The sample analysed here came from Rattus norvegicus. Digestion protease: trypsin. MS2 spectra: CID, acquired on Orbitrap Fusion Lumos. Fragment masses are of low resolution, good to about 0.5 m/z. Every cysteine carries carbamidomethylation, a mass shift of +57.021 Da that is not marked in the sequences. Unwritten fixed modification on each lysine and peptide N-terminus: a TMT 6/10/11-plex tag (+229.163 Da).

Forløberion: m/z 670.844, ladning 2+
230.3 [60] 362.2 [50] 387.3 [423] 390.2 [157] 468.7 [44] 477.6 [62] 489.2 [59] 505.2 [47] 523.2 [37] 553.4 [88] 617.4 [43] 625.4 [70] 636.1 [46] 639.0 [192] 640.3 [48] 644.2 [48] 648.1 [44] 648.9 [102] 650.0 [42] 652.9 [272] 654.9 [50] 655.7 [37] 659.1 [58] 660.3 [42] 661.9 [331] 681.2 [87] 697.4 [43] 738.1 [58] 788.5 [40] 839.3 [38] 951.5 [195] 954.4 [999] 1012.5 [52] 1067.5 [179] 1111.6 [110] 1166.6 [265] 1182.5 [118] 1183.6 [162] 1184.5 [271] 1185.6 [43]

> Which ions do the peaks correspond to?
y_3 +IVR: 387.3
y_6 +GTD: 660.3
y_7 +Q: 788.5
y_8 +Y: 951.5
b_1 +C: 390.2
b_2 +Y: 553.4
b_3 +Q: 681.2
b_5 +GT: 839.3
b_6 +D: 954.4
b_7 +I: 1067.5
b_8 +V: 1166.6
a_1: 362.2
p-18^2: 661.9

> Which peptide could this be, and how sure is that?
CYQGTDIVR (prob. 99%)